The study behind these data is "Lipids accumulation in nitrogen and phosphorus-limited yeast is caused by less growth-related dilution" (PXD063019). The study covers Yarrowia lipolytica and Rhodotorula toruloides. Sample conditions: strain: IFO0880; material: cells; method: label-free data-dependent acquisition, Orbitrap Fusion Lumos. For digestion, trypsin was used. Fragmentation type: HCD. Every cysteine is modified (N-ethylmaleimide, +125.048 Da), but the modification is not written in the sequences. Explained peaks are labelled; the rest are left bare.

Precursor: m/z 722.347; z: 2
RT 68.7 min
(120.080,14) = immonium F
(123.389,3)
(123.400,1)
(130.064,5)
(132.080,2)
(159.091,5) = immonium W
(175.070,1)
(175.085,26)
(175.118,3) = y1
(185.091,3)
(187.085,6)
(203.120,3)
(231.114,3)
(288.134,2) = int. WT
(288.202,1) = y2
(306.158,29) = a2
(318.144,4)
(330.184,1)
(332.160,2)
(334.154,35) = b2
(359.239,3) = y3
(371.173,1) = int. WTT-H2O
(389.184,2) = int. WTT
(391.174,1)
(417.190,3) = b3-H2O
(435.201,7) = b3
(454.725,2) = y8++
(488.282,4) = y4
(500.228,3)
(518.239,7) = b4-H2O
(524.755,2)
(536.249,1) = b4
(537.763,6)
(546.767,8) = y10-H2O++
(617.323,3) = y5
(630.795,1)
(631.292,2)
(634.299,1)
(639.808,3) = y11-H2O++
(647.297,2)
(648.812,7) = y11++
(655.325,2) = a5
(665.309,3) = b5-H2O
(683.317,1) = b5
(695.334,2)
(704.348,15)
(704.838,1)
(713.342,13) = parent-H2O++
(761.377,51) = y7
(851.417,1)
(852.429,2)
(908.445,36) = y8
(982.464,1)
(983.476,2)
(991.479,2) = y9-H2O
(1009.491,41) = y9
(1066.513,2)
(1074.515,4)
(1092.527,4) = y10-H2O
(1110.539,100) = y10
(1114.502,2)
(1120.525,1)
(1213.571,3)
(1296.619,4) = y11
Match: FWTTFGSEEALR
Probability correct: 0.99
Alternative assignments: none in contention
Mods: none; Chemical formula: C67H94N16O20; Monoisotopic mass: 1442.6830 Da; Explained intensity: 77%; Bonds covered: 10 of 11; Measured neutral mass: 1442.679 Da